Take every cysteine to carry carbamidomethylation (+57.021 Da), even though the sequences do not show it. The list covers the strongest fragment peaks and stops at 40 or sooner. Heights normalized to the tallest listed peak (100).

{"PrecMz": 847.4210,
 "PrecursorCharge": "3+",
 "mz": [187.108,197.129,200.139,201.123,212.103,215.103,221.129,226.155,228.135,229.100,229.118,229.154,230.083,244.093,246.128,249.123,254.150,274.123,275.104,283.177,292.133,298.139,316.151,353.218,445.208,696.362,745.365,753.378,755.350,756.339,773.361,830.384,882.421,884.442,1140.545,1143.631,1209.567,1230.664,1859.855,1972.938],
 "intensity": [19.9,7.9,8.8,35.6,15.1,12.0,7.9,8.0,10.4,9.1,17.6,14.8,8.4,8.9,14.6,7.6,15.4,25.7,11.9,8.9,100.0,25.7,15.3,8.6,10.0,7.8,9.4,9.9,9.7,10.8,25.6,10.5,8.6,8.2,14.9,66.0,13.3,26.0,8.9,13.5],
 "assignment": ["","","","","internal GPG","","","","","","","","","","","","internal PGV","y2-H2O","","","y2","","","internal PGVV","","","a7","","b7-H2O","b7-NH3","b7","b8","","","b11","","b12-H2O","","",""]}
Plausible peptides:
1. IGQNCSIGPNVSLGPGVVVEDGVCI	weak

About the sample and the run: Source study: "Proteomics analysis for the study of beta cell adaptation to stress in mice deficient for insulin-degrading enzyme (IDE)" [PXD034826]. Taxonomy: Mus musculus. Conditions of this sample: strain: NOD; material: pancreatic islets. For digestion, trypsin was used. Spectrometer: timsTOF. Fragment peaks have been charge-reduced to 1+ wherever their charge could be determined.